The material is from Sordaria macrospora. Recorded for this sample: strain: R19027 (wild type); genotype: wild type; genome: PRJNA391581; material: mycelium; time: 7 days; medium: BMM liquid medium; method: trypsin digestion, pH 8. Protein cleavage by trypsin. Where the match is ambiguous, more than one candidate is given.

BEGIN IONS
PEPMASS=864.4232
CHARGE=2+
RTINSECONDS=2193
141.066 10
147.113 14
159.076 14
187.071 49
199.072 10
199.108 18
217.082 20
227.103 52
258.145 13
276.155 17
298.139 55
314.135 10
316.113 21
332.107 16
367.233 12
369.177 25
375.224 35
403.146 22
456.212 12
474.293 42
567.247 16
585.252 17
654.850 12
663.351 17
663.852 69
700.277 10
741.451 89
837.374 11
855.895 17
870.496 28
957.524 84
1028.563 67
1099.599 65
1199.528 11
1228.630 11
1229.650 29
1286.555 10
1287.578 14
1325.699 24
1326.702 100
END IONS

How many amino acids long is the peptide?
Peptide length = 17 residues.

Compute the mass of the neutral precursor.
The value is 1726.832 Da, the product of (m/z − 1.00728) and 2.

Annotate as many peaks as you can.
y1 147.113, a2 159.076, b2 187.071, int. ES-H2O 199.072, int. PE-CO 199.108, int. ES 217.082, int. PE 227.103, y2-H2O 258.145, y2 276.155, int. PEA 298.139, int. ESP 314.135, b3 316.113, int. DES 332.107, int. PAVV 367.233, int. PEAA 369.177, y3 375.224, b4 403.146, int. PEAAS 456.212, y4 474.293, int. PEAASQ[Deamidated] 585.252, y13 2+ 663.351, b7 700.277, y7 741.451, y8 870.496, y9 957.524, y10 1028.563, y11 1099.599, y13 1325.699

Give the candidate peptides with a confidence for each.
1) ADESPEAASQ[Deamidated]PAVVVEK	almost certain, 99%